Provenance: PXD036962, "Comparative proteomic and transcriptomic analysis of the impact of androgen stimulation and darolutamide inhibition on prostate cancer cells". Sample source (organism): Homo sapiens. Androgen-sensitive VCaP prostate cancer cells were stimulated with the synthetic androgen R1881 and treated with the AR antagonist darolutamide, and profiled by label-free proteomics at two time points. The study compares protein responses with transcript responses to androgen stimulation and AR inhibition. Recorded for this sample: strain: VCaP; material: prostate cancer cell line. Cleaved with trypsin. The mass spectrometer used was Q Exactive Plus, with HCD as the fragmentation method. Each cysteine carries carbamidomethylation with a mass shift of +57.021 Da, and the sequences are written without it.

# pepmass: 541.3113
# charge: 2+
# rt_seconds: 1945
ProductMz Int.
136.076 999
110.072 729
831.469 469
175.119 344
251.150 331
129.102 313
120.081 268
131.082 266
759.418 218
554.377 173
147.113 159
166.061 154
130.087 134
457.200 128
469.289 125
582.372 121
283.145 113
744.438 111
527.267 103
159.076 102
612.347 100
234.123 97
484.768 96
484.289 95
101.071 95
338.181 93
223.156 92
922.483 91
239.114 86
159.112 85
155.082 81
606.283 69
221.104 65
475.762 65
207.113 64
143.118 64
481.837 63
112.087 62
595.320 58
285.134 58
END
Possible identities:
1) LHSLQSQLR - firm
Chemical formula: C46H80N16O14 | Calculated monoisotopic mass: 1080.6040 Da | Precursor mass error: +3.7 ppm | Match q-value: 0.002 | Measured neutral mass: 1080.608 Da | Residues the ladder does not order: L4-L8
Assigned peaks:
101.071  immonium Q
110.072  immonium H
112.087  immonium R-NH3
175.119  y1
223.156  a2
251.150  b2
338.181  b3
475.762  y8-H2O²⁺
484.768  y8²⁺
744.438  y6
831.469  y7
Likely co-fragmented peptide: SAYFQTHVK (2+), giving y1 147.113, b2 159.076, y4 484.289, y5 612.347, y6 759.418, y7 922.483